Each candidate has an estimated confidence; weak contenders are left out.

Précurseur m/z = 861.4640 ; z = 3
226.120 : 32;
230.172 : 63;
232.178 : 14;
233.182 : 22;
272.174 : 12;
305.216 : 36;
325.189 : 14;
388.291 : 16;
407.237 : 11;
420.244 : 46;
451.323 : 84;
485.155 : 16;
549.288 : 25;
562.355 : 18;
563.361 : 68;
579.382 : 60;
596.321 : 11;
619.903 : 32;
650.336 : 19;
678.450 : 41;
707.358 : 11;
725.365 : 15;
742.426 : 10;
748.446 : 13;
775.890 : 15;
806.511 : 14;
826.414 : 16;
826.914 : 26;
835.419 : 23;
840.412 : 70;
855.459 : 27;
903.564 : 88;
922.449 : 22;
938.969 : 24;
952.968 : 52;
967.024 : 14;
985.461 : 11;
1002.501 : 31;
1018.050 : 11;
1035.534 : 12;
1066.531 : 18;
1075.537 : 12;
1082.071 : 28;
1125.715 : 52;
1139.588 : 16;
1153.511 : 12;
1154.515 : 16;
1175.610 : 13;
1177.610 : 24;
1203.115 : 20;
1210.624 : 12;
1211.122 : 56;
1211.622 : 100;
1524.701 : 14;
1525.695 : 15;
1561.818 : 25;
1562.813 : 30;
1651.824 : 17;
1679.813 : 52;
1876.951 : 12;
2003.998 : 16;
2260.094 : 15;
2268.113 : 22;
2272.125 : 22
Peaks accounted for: 451.32 y1 | 579.38 y2 | 678.45 y3 | 806.51 y4 | 903.56 y5 | 967.02 y14^2 | 1082.07 y16^2 | 420.24 b1 | 549.29 b2 | 650.34 b3 | 707.36 b4 | 835.42 b5 | 922.45 b6 | 1035.53 b7 | 596.32 b8^2 | 725.37 b10^2 | 775.89 b11^2 | 1679.81 b12 | 840.41 b12^2 | 952.97 b14^2 | 2004.00 b15 | 1002.50 b15^2 | 1066.53 b16^2 | 562.36 y2-17 | 1651.82 a12 | 855.46 precursor-18^3 | 226.12 int PQ | 325.19 int PQV | 305.22 intact tag
Peptide matches:
* (+304.21)-DETGQSLREETEPQVQK(+304.21)	0.99
Modified residues: a TMTpro tag on the N-terminus and a TMTpro tag on K17 | Mass error: +8.6 ppm | Matched intensity: 52% | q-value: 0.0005 | Protein match: tRNA (guanine(6)-N(2))-methyltransferase THUMP3 (Thumpd3, P97770) | Taxon: Mus musculus

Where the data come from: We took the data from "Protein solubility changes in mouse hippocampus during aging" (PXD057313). Origin (species): Mus musculus. Sample conditions: run type: fraction series; material: hippocampus; fraction: 20. Digestion protease: trypsin. Recorded with HCD fragmentation (instrument: Orbitrap Exploris 480).